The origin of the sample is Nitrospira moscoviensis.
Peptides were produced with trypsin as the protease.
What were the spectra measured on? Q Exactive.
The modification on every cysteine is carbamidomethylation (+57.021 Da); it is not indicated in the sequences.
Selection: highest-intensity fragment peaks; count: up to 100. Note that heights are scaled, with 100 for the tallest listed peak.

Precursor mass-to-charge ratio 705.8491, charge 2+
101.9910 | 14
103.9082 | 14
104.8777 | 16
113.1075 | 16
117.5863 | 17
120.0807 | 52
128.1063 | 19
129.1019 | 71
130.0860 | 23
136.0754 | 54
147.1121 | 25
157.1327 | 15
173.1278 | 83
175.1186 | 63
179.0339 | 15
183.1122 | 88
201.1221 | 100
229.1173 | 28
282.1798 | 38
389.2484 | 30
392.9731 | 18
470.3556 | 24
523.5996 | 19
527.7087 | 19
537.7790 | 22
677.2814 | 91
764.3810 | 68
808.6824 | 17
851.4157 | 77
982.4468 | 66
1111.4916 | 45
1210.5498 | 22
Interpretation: VTVEMSPYDLTR
Probability correct: 0.99
Mods: none
Theoretical neutral mass: 1409.6861 Da
Explained intensity: 60%
From protein: Translation initiation factor IF-1 (infA, A0A0K2GAM5)
Precursor neutral mass: 1409.684 Da
Order not shown by the fragments: V1-T2, P7-D9, L10-T11
Ion assignments:
  201.12 b2
  183.11 b2-18
  173.13 a2
  851.42 y7
  764.38 y6
  982.45 y8
  175.12 y1
  136.08 Imm-Y
  1111.49 y9
  282.18 b3-18
  389.25 y3
  229.12 int(VE)
  1210.55 y10